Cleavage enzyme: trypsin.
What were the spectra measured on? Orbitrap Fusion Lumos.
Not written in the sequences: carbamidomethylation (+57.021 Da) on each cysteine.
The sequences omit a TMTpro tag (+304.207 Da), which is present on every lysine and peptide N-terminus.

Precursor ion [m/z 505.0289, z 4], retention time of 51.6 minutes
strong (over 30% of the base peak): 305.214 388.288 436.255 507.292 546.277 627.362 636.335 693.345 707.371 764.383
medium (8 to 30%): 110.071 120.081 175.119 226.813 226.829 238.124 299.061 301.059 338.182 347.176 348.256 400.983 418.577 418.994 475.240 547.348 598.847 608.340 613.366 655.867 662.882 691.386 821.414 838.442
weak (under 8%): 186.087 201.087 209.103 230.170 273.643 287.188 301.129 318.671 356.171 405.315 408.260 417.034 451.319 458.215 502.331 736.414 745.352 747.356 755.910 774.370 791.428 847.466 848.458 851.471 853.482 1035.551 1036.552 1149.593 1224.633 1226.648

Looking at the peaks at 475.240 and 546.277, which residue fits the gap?
A gap of 71.037 fits alanine (A), residue mass 71.037.

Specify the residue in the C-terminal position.
R (arginine).

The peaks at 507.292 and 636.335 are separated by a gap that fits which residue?
For a gap of 129.043, the match is glutamate (E), with residue mass 129.043.

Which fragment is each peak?
175.12 -> y1, 338.18 -> y2, 475.24 -> y3, 238.12 -> y3^2, 546.28 -> y4, 273.64 -> y4^2, 693.35 -> y5, 347.18 -> y5^2, 764.38 -> y6, 598.85 -> y7^2, 655.87 -> y8^2, 691.39 -> y9^2, 755.91 -> y10^2, 791.43 -> y11^2, 436.26 -> b1, 507.29 -> b2, 636.34 -> b3, 707.37 -> b4, 821.41 -> b5, 627.36 -> b6^2, 662.88 -> b7^2, 736.41 -> b8^2, 458.22 -> y3-17, 747.36 -> y6-17, 408.26 -> a1, 608.34 -> a3, 186.09 -> internal AN, 201.09 -> internal AE, 209.10 -> internal AH, 301.13 -> internal HY, 356.17 -> internal FAH, 547.35 -> internal NK, 110.07 -> immonium H, 120.08 -> immonium F, 305.21 -> tag ion

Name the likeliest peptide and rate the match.
MAEANKAFAHYR [0.99]

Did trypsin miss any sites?
The number of missed sites is 1: after K6.

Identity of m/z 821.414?
That peak, m/z 821.414, is b5: the first 5 residues (MAEAN), charge 1+.

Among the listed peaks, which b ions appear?
b1, b2, b3, b4, b5, b6, b7 and b8.

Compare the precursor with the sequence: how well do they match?
Calculated m/z: 505.0288; error: +0.2 ppm.